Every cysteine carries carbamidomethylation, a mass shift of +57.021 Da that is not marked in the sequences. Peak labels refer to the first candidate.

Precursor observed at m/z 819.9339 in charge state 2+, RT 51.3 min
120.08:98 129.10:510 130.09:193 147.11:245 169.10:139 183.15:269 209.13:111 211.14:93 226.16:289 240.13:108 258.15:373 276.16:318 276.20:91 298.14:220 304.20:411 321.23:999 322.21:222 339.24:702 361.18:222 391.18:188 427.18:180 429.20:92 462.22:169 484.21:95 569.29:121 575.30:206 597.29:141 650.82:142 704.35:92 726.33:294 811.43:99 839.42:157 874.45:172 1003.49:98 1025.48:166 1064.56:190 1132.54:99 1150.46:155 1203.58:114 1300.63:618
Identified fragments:
m/z 321.23: b3-18
m/z 339.24: b3
m/z 1300.63: y12
m/z 129.10: y1-18
m/z 258.15: y2-18
m/z 276.16: y2
m/z 226.16: b2
m/z 183.15: internal PI-28
m/z 147.11: y1
m/z 322.21: b3-17
m/z 298.14: internal PAE
m/z 575.30: y5
m/z 130.09: y1-17
m/z 1064.56: b10
m/z 391.18: y3
m/z 427.18: internal PAEE
m/z 874.45: y8
m/z 462.22: y4
m/z 650.82: y12^2+
m/z 597.29: internal PAEEGL
m/z 169.10: internal PA
m/z 1203.58: y11
m/z 209.13: b2-17
m/z 811.43: precursor-17^2+
m/z 1132.54: y10
m/z 1003.49: y9
m/z 484.21: internal PAEEG
m/z 211.14: internal PI
m/z 429.20: internal EEGL
m/z 704.35: y6
Proposed sequence: KPIPAEEGLELADEK - very strong
PTMs: none; Formula: C72H119N17O26; Bond coverage: 12 of 14; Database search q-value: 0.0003; Taxon: Treponema denticola; Residues the ladder does not order: K1-P2, G8-L9

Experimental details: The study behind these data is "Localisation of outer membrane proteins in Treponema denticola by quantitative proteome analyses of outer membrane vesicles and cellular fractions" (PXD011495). Source organism: Treponema denticola ATCC 35405. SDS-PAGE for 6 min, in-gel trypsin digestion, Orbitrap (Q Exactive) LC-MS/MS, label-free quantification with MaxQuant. Conditions of this sample: strain: ATCC 35405. Digestion protease: trypsin. Instrument used: Q Exactive. Fragmentation used: HCD.